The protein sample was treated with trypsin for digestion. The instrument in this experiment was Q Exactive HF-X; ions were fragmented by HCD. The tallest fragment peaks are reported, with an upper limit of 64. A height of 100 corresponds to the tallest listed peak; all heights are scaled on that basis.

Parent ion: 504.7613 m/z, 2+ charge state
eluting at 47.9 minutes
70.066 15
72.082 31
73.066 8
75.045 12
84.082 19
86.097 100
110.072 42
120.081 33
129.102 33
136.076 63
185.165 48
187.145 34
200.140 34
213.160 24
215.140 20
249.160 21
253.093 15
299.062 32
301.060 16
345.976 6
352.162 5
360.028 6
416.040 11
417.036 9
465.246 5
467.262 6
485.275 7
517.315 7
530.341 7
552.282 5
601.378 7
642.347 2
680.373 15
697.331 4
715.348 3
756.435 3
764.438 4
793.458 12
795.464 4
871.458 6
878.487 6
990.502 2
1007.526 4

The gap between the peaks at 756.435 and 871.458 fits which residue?
Gap 115.023: aspartate (D), residue mass 115.027.

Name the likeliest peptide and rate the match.
HDVLSYFK, 0.99

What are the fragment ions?
immonium L/I 86.097, immonium Y 136.076, VL-CO internal 185.165, immonium H 110.072, y1-H2O 129.102, immonium F 120.081, immonium V 72.082, VL internal 213.160, immonium K-NH3 84.082, b2 253.093, y7 871.458, b5 552.282, b4 465.246, b3 352.162, b6-H2O 697.331, y6 756.435, b6 715.348